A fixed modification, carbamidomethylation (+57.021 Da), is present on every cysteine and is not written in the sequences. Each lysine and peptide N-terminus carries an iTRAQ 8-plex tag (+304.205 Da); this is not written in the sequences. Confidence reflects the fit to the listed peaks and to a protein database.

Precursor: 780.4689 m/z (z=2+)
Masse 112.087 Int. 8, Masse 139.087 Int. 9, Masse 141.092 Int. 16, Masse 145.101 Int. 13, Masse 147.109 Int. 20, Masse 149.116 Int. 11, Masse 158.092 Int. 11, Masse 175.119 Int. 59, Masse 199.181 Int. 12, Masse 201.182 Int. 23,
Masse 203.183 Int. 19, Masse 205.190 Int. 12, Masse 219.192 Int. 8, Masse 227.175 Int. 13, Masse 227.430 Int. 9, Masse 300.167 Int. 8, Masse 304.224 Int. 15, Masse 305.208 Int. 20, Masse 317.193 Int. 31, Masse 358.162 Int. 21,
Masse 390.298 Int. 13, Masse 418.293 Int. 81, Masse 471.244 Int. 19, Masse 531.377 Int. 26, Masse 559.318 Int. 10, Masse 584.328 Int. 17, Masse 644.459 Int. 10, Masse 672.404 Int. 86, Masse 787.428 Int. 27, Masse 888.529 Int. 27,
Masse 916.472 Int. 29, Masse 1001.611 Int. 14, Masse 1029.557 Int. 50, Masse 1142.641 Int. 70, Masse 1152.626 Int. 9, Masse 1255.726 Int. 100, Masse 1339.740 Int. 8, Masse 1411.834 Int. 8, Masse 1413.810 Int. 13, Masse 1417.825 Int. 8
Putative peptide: LIIEDLLEAAR, 99%
Modifications: only the fixed ones
Molecular formula: C63[13C]7H122N17[15N]O21
Precursor error: -0.3 ppm
Matched intensity: 65%
Backbone bonds with an ion: 8 of 10
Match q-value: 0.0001
Precursor neutral mass: 1558.923 Da
Order taken from the database: L7-E8
Fragment matches:
Masse 112.087 Int. 8 <imm R-NH3>, Masse 139.087 Int. 9 <none>, Masse 141.092 Int. 16 <none>, Masse 145.101 Int. 13 <none>, Masse 147.109 Int. 20 <none>, Masse 149.116 Int. 11 <none>, Masse 158.092 Int. 11 <y1-NH3+>, Masse 175.119 Int. 59 <y1+>, Masse 199.181 Int. 12 <internal II-CO>, Masse 201.182 Int. 23 <none>,
Masse 203.183 Int. 19 <none>, Masse 205.190 Int. 12 <none>, Masse 219.192 Int. 8 <none>, Masse 227.175 Int. 13 <internal II>, Masse 227.430 Int. 9 <none>, Masse 300.167 Int. 8 <y3-NH3+>, Masse 304.224 Int. 15 <none>, Masse 305.208 Int. 20 <none>, Masse 317.193 Int. 31 <y3+>, Masse 358.162 Int. 21 <internal IED>,
Masse 390.298 Int. 13 <a1+>, Masse 418.293 Int. 81 <b1+>, Masse 471.244 Int. 19 <internal IIED>, Masse 531.377 Int. 26 <b2+>, Masse 559.318 Int. 10 <y5+>, Masse 584.328 Int. 17 <none>, Masse 644.459 Int. 10 <b3+>, Masse 672.404 Int. 86 <y6+>, Masse 787.428 Int. 27 <y7+>, Masse 888.529 Int. 27 <b5+>,
Masse 916.472 Int. 29 <y8+>, Masse 1001.611 Int. 14 <b6+>, Masse 1029.557 Int. 50 <y9+>, Masse 1142.641 Int. 70 <y10+>, Masse 1152.626 Int. 9 <none>, Masse 1255.726 Int. 100 <none>, Masse 1339.740 Int. 8 <none>, Masse 1411.834 Int. 8 <none>, Masse 1413.810 Int. 13 <none>, Masse 1417.825 Int. 8 <none>

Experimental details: The sample under study is from Capra hircus. Sample conditions: strain: Anhui white goat; material: ovary; itraq mix: prepubertal and pubertal ovaries. Digestion enzyme: trypsin. Data acquired on Q Exactive HF.